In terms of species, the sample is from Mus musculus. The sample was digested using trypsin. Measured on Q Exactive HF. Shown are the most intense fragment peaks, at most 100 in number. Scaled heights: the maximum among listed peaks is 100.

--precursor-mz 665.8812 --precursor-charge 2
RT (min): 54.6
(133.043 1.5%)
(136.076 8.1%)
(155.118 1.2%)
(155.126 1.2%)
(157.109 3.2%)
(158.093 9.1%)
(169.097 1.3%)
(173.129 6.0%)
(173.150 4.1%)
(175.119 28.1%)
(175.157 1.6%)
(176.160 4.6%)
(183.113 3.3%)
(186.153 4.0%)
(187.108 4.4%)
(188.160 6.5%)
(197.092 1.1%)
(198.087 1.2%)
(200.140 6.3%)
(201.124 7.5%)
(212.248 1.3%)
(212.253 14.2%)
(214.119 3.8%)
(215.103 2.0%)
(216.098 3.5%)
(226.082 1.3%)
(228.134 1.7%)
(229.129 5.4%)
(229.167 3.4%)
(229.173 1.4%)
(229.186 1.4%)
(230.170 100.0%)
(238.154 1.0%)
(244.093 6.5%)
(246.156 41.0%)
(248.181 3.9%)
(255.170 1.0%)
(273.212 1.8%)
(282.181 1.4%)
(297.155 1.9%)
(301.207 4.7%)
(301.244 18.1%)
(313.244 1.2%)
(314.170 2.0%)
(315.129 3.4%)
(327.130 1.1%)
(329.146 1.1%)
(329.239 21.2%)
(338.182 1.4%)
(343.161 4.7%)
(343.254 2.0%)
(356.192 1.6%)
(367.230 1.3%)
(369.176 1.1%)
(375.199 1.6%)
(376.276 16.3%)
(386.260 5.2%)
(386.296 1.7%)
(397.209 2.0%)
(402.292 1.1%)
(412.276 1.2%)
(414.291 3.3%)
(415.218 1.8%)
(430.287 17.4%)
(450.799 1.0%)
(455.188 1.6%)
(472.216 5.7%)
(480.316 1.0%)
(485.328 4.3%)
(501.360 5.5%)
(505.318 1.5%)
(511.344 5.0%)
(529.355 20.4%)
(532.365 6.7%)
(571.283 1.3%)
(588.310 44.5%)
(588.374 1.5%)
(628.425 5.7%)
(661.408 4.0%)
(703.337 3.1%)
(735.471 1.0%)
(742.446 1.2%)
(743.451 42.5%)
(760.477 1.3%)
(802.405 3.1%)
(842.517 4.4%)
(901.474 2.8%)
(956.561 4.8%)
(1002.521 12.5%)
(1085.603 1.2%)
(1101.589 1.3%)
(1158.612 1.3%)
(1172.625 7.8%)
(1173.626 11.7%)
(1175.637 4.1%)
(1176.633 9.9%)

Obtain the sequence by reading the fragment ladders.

In neutral form, the 2+ precursor at m/z 665.8812 has a mass of 1329.748 Da.

y series read C-terminus first; origin at water plus a proton (19.018):
y1 175.119: +156.101 = R
y2 246.156: +71.037 = A
y3 375.199: +129.043 = E
y5 588.310: +213.111 = a gap (could be G + R, or N + V, in either order)
y6 703.337: +115.027 = D
y7 802.405: +99.068 = V
y8 901.474: +99.069 = V
y9 1002.521: +101.047 = T
Whole peptide (MH+) minus the last y ion: 328.23 = V with the terminal +229.16

b series, N-terminal residue first, counted from a proton (1.007):
b1 329.239: +328.232 = V with the terminal +229.16
b2 430.287: +101.048 = T
b3 529.355: +99.068 = V
b4 628.425: +99.070 = V
b5 743.451: +115.026 = D
b6 842.517: +99.066 = V
b7 956.561: +114.044 = N
b8 1085.603: +129.042 = E
What remains between the final b ion and the whole peptide (MH+, less water)? 227.14 = a gap (could be A + R, or L/I + N, or Q + V, in either order)

Matched peptide: [+229.1629]-VTVVDVNEAR. Calculated mass: 1329.746 Da.

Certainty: almost certain
Annotated peaks:
y(1)	175.12
y(2)	246.16
y(3)	375.20
y(5)	588.31
y(6)	703.34
y(7)	802.41
y(8)	901.47
y(9)	1002.52
b(1)	329.24
b(2)	430.29
b(3)	529.36
b(4)	628.43
b(5)	743.45
b(6)	842.52
b(7)	956.56
b(8)	1085.60
y(1)-H2O	157.11
y(1)-NH3	158.09
y(2)-NH3	229.13
y(4)-NH3	472.22
y(5)-NH3	571.28
b(2)-H2O	412.28
b(3)-H2O	511.34
a(1)	301.24
a(2)	402.29
a(3)	501.36
int TV-CO	173.13
int TV-H2O	183.11
int VD-CO	187.11
int TV	201.12
int VN	214.12
int VD	215.10
int NE-CO	216.10
int NE-H2O	226.08
int NE	244.09
int VVD	314.17
int NEA	315.13
int DVN	329.15
int VNE	343.16
int TVVD	415.22
cleaved tag	230.17